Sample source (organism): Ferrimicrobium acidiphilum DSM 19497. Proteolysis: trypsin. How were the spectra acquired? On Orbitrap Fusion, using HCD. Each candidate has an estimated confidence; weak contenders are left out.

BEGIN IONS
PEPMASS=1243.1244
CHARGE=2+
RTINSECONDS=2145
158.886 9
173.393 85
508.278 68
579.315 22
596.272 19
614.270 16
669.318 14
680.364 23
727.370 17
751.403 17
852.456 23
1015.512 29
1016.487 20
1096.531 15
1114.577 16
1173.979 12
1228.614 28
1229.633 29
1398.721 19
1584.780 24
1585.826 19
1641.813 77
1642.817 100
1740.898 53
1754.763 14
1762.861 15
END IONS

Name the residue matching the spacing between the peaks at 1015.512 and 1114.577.
Between the peaks lies a gap of 99.065, matching valine (V), for which the residue mass is 99.068.

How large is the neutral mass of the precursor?
With 1.00728 as the proton mass, (m/z − 1.00728) × 2 = 2484.234 Da.

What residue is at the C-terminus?
Lysine, K.

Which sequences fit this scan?
1) ITADGSSIVGGQ[Deamidated]AVNVYTATAPYTK, 95%

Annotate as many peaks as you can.
508.278 is y4, 579.315 is y5 +A, 680.364 is y6 +T, 751.403 is y7 +A, 852.456 is y8 +T, 1015.512 is y9 +Y, 1114.577 is y10 +V, 1228.614 is y11 +N, 1398.721 is y13 +AV, 1584.780 is y15 +GQ[Deamidated], 1641.813 is y16 +G, 1740.898 is y17 +V, 614.270 is b7-18, 727.370 is b8-18, 1642.817 is y16 M+1

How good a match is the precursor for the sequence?
That is an error of -1.7 ppm, since the calculated m/z is 1243.1265.

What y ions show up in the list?
y4, y5, y6, y7, y8, y9, y10, y11, y13, y15, y16 and y17.

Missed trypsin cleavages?
Missed sites: 0.